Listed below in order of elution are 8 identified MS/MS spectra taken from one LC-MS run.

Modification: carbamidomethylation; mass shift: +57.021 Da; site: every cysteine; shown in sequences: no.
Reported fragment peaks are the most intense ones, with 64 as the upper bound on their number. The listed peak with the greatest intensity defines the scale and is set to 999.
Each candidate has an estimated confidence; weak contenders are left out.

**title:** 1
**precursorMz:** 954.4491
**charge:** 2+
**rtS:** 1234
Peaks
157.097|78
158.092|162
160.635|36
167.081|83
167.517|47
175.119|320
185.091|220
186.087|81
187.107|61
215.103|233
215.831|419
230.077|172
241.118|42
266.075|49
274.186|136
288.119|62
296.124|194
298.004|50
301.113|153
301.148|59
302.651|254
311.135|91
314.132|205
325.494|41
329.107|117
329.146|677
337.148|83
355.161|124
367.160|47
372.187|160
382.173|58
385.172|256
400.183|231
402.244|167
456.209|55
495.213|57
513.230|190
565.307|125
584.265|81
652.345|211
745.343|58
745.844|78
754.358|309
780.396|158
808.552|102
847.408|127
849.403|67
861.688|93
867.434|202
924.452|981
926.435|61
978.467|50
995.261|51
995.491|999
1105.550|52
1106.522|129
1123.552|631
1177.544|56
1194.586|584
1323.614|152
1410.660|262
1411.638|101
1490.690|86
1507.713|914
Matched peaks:
| m/z | ion |
|---|---|
| 175.12 | y1 +R |
| 274.19 | y2 +V |
| 402.24 | y3 +Q |
| 565.31 | y4 +Y |
| 652.35 | y5 +S |
| 780.40 | y6 +Q |
| 867.43 | y7 +S |
| 924.45 | y8 +G |
| 995.49 | y9 +A |
| 1123.55 | y10 +Q |
| 1194.59 | y11 +A |
| 1323.61 | y12 +E |
| 1410.66 | y13 +S |
| 1507.71 | y14 +P |
| 754.36 | y14^2 |
| 215.10 | b2 +VD |
| 329.15 | b3 +N |
| 400.18 | b4 +A |
| 584.27 | b6 +PS |
| 158.09 | y1-17 |
| 978.47 | y9-17 |
| 1105.55 | y10-18 |
| 1106.52 | y10-17 |
| 1177.54 | y11-17 |
| 1490.69 | y14-17 |
| 745.84 | y14-17^2 |
| 311.14 | b3-18 |
| 382.17 | b4-18 |
| 187.11 | a2 |
| 301.15 | a3 |
| 372.19 | a4 |
| 157.10 | int(PS-28) |
| 167.08 | int(PS-18) |
| 185.09 | int(PS) |
| 186.09 | int(NA) |
| 230.08 | int(DN) |
| 288.12 | int(SEA) |
| 301.11 | int(DNA) |
| 385.17 | int(APSE) |
| 513.23 | int(PSEAQ) |
Plausible peptides:
1) VDNAPSEAQAGSQSYQVR at M+1 (very high, 99%)

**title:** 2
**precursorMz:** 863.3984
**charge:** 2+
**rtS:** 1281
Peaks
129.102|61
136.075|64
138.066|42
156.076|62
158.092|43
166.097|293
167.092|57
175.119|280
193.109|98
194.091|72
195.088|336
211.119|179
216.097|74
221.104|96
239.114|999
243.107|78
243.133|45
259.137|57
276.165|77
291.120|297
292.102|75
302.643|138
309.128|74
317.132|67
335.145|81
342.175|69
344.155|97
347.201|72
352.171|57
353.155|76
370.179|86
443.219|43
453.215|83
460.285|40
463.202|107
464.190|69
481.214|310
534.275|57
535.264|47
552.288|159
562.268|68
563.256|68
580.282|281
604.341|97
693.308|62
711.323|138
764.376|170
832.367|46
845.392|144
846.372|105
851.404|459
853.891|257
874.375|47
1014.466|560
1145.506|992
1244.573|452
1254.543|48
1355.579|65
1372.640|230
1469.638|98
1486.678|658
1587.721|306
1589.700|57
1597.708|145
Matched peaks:
| m/z | ion |
|---|---|
| 175.12 | y1 +R |
| 276.17 | y2 +T |
| 347.20 | y3 +A |
| 460.29 | y4 +L |
| 604.34 | y6 +GS |
| 764.38 | y7 +C |
| 851.40 | y8 +S |
| 1014.47 | y9 +Y |
| 1145.51 | y10 +M |
| 1244.57 | y11 +V |
| 1372.64 | y12 +Q |
| 1486.68 | y13 +N |
| 1587.72 | y14 +T |
| 239.11 | b2 +HT |
| 353.16 | b3 +N |
| 481.21 | b4 +Q |
| 580.28 | b5 +V |
| 711.32 | b6 +M |
| 874.38 | b7 +Y |
| 158.09 | y1-17 |
| 259.14 | y2-17 |
| 1469.64 | y13-17 |
| 221.10 | b2-18 |
| 335.15 | b3-18 |
| 463.20 | b4-18 |
| 464.19 | b4-17 |
| 562.27 | b5-18 |
| 563.26 | b5-17 |
| 693.31 | b6-18 |
| 211.12 | a2 |
| 552.29 | a5 |
| 853.89 | p-18^2 |
| 216.10 | int(TN) |
| 243.11 | int(NQ) |
| 342.18 | int(NQV) |
| 344.16 | int(TNQ) |
| 136.08 | Imm-Y |
Plausible peptides:
1) HTNQVMYSCGSLATR at M+1 (very high, 99%)

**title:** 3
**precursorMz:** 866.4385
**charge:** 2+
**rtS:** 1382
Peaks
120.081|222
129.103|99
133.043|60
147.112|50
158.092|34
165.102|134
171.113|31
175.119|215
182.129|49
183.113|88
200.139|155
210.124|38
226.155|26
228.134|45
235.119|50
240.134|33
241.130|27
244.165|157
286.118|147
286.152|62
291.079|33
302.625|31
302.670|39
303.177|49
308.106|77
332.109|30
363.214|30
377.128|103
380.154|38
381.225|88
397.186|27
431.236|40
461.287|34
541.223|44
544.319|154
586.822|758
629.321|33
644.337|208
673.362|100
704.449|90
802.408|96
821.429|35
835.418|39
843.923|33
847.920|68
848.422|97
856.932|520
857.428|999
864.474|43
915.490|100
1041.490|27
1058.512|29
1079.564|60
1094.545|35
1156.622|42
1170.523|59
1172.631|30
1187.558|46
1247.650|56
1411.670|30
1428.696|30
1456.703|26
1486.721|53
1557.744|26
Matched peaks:
| m/z | ion |
|---|---|
| 175.12 | y1 +R |
| 303.18 | y2 +Q |
| 431.24 | y3 +Q |
| 544.32 | y4 +L |
| 673.36 | y5 +E |
| 802.41 | y6 +E |
| 915.49 | y7 +I |
| 1172.63 | y9 +TR |
| 586.82 | y9^2 |
| 644.34 | y10^2 +D |
| 228.13 | b2 +QV |
| 1058.51 | b9 |
| 1187.56 | b10 +E |
| 1428.70 | b12 +LQ |
| 158.09 | y1-17 |
| 286.15 | y2-17 |
| 1486.72 | y12-17 |
| 210.12 | b2-18 |
| 541.22 | b5-18 |
| 1041.49 | b9-17 |
| 1170.52 | b10-17 |
| 1411.67 | b12-17 |
| 200.14 | a2 |
| 856.93 | p-18^2 |
| 857.43 | p-17^2 |
| 332.11 | int(TDD) |
Plausible peptides:
1) QVTDDTRIEELQQR at M+1 (very high, 99%)

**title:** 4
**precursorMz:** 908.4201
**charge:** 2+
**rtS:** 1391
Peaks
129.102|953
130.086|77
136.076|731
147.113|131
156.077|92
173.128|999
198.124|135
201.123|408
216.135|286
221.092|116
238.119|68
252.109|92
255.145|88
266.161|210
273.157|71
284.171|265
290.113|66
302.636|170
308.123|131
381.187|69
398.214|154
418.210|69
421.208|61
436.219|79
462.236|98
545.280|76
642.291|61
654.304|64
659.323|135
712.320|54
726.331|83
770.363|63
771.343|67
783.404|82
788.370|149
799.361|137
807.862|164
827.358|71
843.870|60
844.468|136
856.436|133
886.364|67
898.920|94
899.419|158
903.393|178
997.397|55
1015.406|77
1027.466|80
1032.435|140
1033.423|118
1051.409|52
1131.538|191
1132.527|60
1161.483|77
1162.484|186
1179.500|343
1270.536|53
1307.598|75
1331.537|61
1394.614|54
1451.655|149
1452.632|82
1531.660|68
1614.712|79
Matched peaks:
| m/z | ion |
|---|---|
| 147.11 | y1 +K |
| 284.17 | y2 +H |
| 398.21 | y3 +N |
| 545.28 | y4 +F |
| 659.32 | y5 +N |
| 788.37 | y6 +E |
| 903.39 | y7 +D |
| 1032.44 | y8 +E |
| 1179.50 | y9 +F |
| 1307.60 | y10 +K |
| 654.30 | y10^2 |
| 1394.61 | y11 +S |
| 1451.66 | y12 +G |
| 726.33 | y12^2 |
| 1614.71 | y13 +Y |
| 807.86 | y13^2 |
| 201.12 | b2 +SI |
| 421.21 | b4 +YG |
| 783.40 | b7 +SKF |
| 1027.47 | b9 +ED |
| 1531.66 | b13 |
| 129.10 | y1-18 |
| 130.09 | y1-17 |
| 266.16 | y2-18 |
| 381.19 | y3-17 |
| 642.29 | y5-17 |
| 770.36 | y6-18 |
| 771.34 | y6-17 |
| 886.36 | y7-17 |
| 1015.41 | y8-17 |
| 1161.48 | y9-18 |
| 1162.48 | y9-17 |
| 173.13 | a2 |
| 898.92 | p-18^2 |
| 899.42 | p-17^2 |
| 198.12 | int(SK-18) |
| 216.14 | int(SK) |
| 221.09 | int(YG) |
| 252.11 | int(NH) |
| 255.15 | int(GSK-18) |
| 273.16 | int(GSK) |
| 290.11 | int(YGS-18) |
| 308.12 | int(YGS) |
| 436.22 | int(YGSK) |
| 136.08 | Imm-Y |
Plausible peptides:
1) SIYGSKFEDENFNHK at M+1 (very high, 99%)

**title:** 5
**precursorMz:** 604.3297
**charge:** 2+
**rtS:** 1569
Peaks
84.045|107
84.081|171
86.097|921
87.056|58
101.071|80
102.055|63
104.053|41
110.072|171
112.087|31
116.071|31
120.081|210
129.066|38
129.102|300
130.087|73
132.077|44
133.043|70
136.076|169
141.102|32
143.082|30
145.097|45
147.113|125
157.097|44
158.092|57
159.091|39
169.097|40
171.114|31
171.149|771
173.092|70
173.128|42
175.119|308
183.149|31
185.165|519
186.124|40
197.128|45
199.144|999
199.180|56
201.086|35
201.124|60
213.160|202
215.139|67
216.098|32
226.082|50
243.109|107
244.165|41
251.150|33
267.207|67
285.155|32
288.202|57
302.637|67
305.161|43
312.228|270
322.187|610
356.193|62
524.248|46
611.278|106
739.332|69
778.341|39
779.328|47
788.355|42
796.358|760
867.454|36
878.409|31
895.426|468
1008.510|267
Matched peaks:
| m/z | ion |
|---|---|
| 175.12 | y1 +R |
| 322.19 | y2 +F |
| 524.25 | y4 +SD |
| 611.28 | y5 +S |
| 739.33 | y6 +Q |
| 796.36 | y7 +G |
| 895.43 | y8 +V |
| 1008.51 | y9 +I |
| 199.14 | b2 +VV |
| 312.23 | b3 +I |
| 158.09 | y1-17 |
| 305.16 | y2-17 |
| 778.34 | y7-18 |
| 779.33 | y7-17 |
| 867.45 | b9-18 |
| 171.15 | a2 |
| 129.10 | int(VG-28) |
| 157.10 | int(VG) |
| 185.17 | int(VI-28) |
| 213.16 | int(VI) |
| 216.10 | int(QS) |
| 285.16 | int(VGQ) |
| 84.05 | Imm-Q-17 |
| 86.10 | Imm-L/I |
| 101.07 | Imm-Q |
| 112.09 | Imm-R-17 |
| 120.08 | Imm-F |
Plausible peptides:
1) VVIVGQSSDFR at M+1 (very high, 99%)

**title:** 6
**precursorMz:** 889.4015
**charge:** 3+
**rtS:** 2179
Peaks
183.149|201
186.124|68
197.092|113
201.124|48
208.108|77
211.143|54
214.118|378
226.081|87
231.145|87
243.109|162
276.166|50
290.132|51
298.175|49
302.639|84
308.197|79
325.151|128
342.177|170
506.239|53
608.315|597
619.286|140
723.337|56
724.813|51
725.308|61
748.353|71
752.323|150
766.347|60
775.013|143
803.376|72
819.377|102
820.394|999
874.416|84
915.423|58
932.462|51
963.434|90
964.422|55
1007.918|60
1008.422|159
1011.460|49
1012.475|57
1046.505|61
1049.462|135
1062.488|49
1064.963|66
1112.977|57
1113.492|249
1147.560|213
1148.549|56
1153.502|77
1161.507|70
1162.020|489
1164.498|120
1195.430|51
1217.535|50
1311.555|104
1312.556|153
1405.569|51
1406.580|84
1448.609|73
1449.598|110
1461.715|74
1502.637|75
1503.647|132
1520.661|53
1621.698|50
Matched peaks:
| m/z | ion |
|---|---|
| 276.17 | y2 +TR |
| 608.32 | y5 +GFQ |
| 723.34 | y6 +D |
| 820.39 | y7 +P |
| 1049.46 | y9 +ND |
| 1164.50 | y10 +D |
| 1311.56 | y11 +F |
| 1448.61 | y12 +H |
| 724.81 | y12^2 |
| 1007.92 | y17^2 |
| 1112.98 | y19^2 +PI |
| 1161.51 | y20^2 +P |
| 214.12 | b2 +VN |
| 342.18 | b3 +Q |
| 803.38 | y7-17 |
| 1502.64 | y13-17 |
| 197.09 | b2-17 |
| 325.15 | b3-17 |
| 186.12 | a2 |
| 183.15 | int(PI-28) |
| 201.12 | int(IS) |
| 211.14 | int(PI) |
| 243.11 | int(NQ) |
| 298.18 | int(PIS) |
| 308.20 | int(PPI) |
| 725.31 | y12^2 iso1 |
| 1008.42 | y17^2 iso1 |
| 1312.56 | y11 iso1 |
| 1503.65 | y13-17 iso1 |
Plausible peptides:
1) VNQPPISCFTAHFDNDPDGFQTR at M+3 (high, 95%)

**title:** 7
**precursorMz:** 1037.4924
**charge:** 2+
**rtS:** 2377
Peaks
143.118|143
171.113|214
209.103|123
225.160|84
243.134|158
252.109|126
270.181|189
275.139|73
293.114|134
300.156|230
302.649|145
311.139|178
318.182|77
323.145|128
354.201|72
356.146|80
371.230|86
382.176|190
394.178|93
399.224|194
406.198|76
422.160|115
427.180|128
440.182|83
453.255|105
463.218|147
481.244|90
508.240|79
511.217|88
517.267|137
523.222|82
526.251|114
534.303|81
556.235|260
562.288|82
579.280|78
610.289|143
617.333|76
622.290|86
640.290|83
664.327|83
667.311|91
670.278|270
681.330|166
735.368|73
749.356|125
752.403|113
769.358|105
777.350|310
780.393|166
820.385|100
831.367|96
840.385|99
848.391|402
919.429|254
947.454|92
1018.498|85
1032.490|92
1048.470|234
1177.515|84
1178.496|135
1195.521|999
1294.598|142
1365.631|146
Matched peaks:
| m/z | ion |
|---|---|
| 556.24 | y5 |
| 670.28 | y6 +N |
| 840.39 | y8 +AV |
| 1195.52 | y11 +PEE |
| 1294.60 | y12 +V |
| 1365.63 | y13 +A |
| 270.18 | b3 +VGL |
| 399.22 | b4 +E |
| 562.29 | b5 +Y |
| 780.39 | b7 +FA |
| 1177.52 | y11-18 |
| 1178.50 | y11-17 |
| 371.23 | a4 |
| 300.16 | int(GLE) |
| 318.18 | int(FAV) |
| 323.15 | int(NHA) |
| 356.15 | int(PEE) |
| 382.18 | int(YFA) |
| 406.20 | int(LEY) |
| 427.18 | int(PEEA) |
| 440.18 | int(EYF) |
| 463.22 | int(GLEY) |
| 481.24 | int(YFAV) |
| 511.22 | int(EYFA) |
| 526.25 | int(PEEAV) |
| 640.29 | int(PEEAVN) |
Plausible peptides:
1) VGLEYFAVPEEAVNHAAEE (very high, 99%)

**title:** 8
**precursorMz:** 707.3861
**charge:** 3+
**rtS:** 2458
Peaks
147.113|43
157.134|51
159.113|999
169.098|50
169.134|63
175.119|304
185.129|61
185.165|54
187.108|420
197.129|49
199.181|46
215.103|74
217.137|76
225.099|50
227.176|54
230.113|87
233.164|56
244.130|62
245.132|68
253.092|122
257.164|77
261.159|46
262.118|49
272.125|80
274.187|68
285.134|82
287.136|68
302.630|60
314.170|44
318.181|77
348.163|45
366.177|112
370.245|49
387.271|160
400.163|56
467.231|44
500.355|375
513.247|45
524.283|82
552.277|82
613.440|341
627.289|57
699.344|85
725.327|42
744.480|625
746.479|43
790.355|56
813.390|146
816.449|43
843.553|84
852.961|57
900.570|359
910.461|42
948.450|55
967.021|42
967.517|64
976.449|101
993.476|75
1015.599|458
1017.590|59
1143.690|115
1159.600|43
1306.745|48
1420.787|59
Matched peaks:
| m/z | ion |
|---|---|
| 175.12 | y1 +R |
| 274.19 | y2 +V |
| 387.27 | y3 +I |
| 500.36 | y4 +I |
| 613.44 | y5 +I |
| 744.48 | y6 +M |
| 843.55 | y7 +V |
| 900.57 | y8 +G |
| 1015.60 | y9 +D |
| 1143.69 | y10 +K |
| 1306.75 | y11 +Y |
| 1420.79 | y12 +N |
| 852.96 | y14^2 +HF |
| 967.02 | y16^2 +LD |
| 187.11 | b2 +SV |
| 552.28 | b5 +LDH |
| 699.34 | b6 +F |
| 813.39 | b7 +N |
| 976.45 | b8 +Y |
| 370.25 | y3-17 |
| 169.10 | b2-18 |
| 159.11 | a2 |
| 524.28 | a5 |
| 948.45 | a8 |
| 199.18 | int(II-28) |
| 217.14 | int(MI-28) |
| 225.10 | int(DH-28) |
| 227.18 | int(II) |
| 244.13 | int(KD) |
| 245.13 | int(MI) |
| 253.09 | int(DH) |
| 262.12 | int(FN) |
| 272.13 | int(DGV) |
| 285.13 | int(HF) |
| 366.18 | int(LDH) |
| 400.16 | int(DHF) |
| 513.25 | int(LDHF) |
| 967.52 | y16^2 iso1 |
Plausible peptides:
1) SVLDHFNYKDGVMIIIVR at M+1 (very high, 99%)

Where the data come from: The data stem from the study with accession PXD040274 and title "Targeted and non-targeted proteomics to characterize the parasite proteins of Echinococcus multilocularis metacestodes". The sample material stems from Echinococcus multilocularis. The sample: material: metacestode vesicle tissue; method: nanoLC C18, Q Exactive, data-dependent label-free. The proteins were cleaved with trypsin. The peptide ions were fragmented by HCD.